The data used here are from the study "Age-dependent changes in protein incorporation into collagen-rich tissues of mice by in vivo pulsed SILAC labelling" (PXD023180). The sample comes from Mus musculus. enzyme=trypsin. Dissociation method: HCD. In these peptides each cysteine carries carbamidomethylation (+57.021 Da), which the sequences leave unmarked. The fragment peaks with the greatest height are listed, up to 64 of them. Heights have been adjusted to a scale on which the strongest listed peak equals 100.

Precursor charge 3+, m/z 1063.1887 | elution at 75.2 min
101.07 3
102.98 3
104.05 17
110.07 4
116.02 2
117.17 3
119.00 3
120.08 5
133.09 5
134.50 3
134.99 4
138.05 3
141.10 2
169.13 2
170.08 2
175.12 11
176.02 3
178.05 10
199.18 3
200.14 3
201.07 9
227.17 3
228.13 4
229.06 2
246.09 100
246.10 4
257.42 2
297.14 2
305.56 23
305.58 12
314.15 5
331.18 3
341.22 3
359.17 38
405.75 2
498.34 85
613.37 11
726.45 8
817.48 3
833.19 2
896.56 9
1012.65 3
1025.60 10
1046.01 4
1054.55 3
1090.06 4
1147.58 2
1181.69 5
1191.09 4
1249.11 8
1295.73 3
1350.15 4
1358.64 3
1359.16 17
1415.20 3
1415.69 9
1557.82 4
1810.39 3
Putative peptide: MNILGYDAMALGNHEFDNGVEGLIDPLLR
Probability correct: 0.99
Next best: -
Modifications: none
Formula: C140H219N37O44S2
Monoisotopic mass: 3186.5478 Da
Precursor error: -1.1 ppm
Share of listed intensity explained: 70%
Cleavages seen: 15 of 28
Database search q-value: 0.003
Cleavage: one end was not made by the enzyme
Order taken from the database: M1-N2, G5-D7, A8-M9, L11-E15, F16-D17, G19-V20, G22-L23, P26-L28
Matched peaks: immonium M 104.05 | immonium H 110.07 | immonium F 120.08 | y1 175.12 | internal IL-CO 199.18 | internal NI-CO 200.14 | internal IL 227.17 | internal NI 228.13 | b2-NH3 229.06 | b2 246.09 | a3 331.18 | internal NIL 341.22 | b3 359.17 | y4 498.34 | y5 613.37 | y6 726.45 | y8 896.56 | y9 1025.60 | y19++ 1054.55 | y20++ 1090.06 | y11 1181.69 | y22++ 1191.09 | y12 1295.73 | y25++ 1358.64 | y26++ 1415.20 | y26++ iso1 1415.69 | y14 1557.82